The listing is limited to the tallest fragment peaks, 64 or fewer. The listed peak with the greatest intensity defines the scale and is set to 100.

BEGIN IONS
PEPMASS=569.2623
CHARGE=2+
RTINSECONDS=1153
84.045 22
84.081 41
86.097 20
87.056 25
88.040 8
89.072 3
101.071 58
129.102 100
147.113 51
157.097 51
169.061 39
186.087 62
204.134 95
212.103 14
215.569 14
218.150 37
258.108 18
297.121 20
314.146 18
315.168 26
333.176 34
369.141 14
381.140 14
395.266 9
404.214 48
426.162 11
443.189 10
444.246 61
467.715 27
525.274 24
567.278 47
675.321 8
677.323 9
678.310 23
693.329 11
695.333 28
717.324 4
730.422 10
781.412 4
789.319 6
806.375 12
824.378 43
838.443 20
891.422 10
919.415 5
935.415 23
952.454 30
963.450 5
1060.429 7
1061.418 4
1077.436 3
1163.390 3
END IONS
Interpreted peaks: 129.102 [y1-H2O], 204.134 [y2], 186.087 [b2], 101.071 [imm(Q)], 147.113 [y1], 404.214 [y4], 567.278 [y5], 824.378 [y7], 84.081 [imm(K-NH3)], 169.061 [b2-NH3], 333.176 [y3], 695.333 [y6], 467.715 [y8-H2O²⁺], 315.168 [y3-H2O], 87.056 [imm(N)], 678.310 [y6-NH3], 935.415 [y8-NH3], 84.045 [imm(E-H2O)], 297.121 [b3-NH3], 314.146 [b3], 258.108 [QE internal], 806.375 [y7-H2O], 426.162 [b4-NH3], 443.189 [b4], 677.323 [y6-H2O]
Best hit: ANQEQYAEGK
Conf.: high
Elemental formula: C47H72N14O19
Mass error: +0.2 ppm
Matched intensity: 69%
Protein match: Mortality factor 4-like protein 1 (Morf4l1, P60762)
Residues: 118-127
Order not shown by the fragments: A1-N2

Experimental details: Organism: Mus musculus. Sample details: material: nuclear extract; extract: GFP-trap immunoprecipitate. Digestion: trypsin. Note that the data were acquired on Q Exactive HF-X with HCD fragmentation.